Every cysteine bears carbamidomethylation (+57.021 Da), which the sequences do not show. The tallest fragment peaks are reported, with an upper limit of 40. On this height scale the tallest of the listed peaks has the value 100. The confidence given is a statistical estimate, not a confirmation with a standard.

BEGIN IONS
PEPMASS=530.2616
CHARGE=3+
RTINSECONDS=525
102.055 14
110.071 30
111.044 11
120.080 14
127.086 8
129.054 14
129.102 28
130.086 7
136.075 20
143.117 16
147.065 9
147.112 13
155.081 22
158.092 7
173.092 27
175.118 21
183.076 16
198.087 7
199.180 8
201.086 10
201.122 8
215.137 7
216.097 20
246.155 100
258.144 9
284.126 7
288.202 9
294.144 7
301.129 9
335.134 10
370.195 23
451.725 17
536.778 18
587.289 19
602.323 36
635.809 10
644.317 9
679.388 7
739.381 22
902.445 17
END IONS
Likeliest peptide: EATNTGIYHAGIDAR
Confidence: 99%
Bonds covered: 8 of 14 | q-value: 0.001 | From protein: Methionine aminopeptidase 2 (metap2, Q55C21)
What each peak is: {"102.055": "a1", "110.071": "imm(H)", "136.075": "imm(Y)", "158.092": "y1-NH3", "173.092": "a2", "175.118": "y1", "183.076": "b2-H2O", "198.087": "int(TN-H2O)", "201.086": "b2", "216.097": "int(TN)", "246.155": "y2", "284.126": "b3-H2O", "301.129": "int(YH)", "370.195": "y7(2+)", "451.725": "y8(2+)", "536.778": "y10(2+)", "602.323": "y6", "635.809": "y12-NH3(2+)", "644.317": "y12(2+)", "739.381": "y7", "902.445": "y8"}

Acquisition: The study's record names Dictyostelium discoideum and Salmonella enterica subsp. enterica serovar Typhimurium str. 14028S. Recorded for this sample: fraction: gel slice 6. Digestion was done with trypsin. Acquired on Q Exactive with HCD.